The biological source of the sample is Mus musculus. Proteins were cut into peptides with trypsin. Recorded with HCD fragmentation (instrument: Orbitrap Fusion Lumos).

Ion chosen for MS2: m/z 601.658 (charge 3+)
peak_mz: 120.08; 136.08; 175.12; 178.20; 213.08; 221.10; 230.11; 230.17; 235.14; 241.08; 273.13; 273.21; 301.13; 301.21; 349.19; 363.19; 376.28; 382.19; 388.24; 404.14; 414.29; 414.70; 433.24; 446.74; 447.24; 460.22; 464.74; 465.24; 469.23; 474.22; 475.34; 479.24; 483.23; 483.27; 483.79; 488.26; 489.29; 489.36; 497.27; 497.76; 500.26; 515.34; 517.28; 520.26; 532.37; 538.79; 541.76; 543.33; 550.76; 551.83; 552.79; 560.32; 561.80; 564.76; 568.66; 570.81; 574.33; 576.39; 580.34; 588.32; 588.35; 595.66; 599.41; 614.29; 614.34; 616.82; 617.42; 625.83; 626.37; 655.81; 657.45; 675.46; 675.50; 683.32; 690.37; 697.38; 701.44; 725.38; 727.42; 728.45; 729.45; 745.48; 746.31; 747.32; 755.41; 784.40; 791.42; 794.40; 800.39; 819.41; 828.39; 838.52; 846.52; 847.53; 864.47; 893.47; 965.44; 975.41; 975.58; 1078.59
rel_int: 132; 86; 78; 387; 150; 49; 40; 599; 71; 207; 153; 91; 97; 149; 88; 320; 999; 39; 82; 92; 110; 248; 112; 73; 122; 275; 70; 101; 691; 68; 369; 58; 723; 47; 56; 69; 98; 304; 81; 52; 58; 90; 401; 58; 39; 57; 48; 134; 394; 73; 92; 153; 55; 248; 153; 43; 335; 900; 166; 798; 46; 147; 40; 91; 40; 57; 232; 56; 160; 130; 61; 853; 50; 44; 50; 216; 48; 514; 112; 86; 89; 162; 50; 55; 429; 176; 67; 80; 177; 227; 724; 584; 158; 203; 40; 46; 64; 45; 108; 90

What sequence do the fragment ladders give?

The precursor at m/z 601.658 with charge 3+ has a neutral mass of 1801.952 Da.

With water plus a proton (19.018) as the starting point, the y ladder from the C-terminus reads:
y1 376.28: +357.26 = K(+229.16)
y2 475.34: +99.06 = V
y3 576.39: +101.05 = T
y4 675.46: +99.07 = V
y5 838.52: +163.06 = Y
y6 975.58: +137.06 = H
y7 1078.59: +103.01 = C
From the last y ion to the intact peptide (MH+): 724.37 = residues left unassigned

The b series is read from the N-terminus and starts from a proton (1.007):
b1 301.21: +300.20 = A with the terminal +229.16
b2 388.24: +87.03 = S
b3 517.28: +129.04 = E
b4 588.32: +71.04 = A
b5 725.38: +137.06 = H
b6 828.39: +103.01 = C
b7 965.44: +137.05 = H

Sequence matched: (+229.16)-ASEAHCHYVTVK(+229.16) (theoretical mass 1801.955 Da).

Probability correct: 0.99
Peak assignments: [(136.08, "imm Y"), (213.08, "int HC-28"), (230.17, "cleaved tag"), (241.08, "int HC"), (273.13, "int HY-28"), (273.21, "a1"), (301.13, "int HY"), (301.21, "b1"), (363.19, "b5^2"), (376.28, "y1"), (388.24, "b2"), (404.14, "int CHY"), (414.70, "b6^2"), (474.22, "b7-18^2"), (475.34, "y2"), (483.23, "b7^2"), (489.29, "a3"), (517.28, "b3"), (560.32, "a4"), (564.76, "b8^2"), (576.39, "y3"), (588.32, "b4"), (614.29, "b9^2"), (655.81, "b10-18^2"), (657.45, "y4-18"), (675.46, "y4"), (697.38, "a5"), (725.38, "b5"), (800.39, "a6"), (828.39, "b6"), (838.52, "y5"), (965.44, "b7"), (975.58, "y6"), (1078.59, "y7")]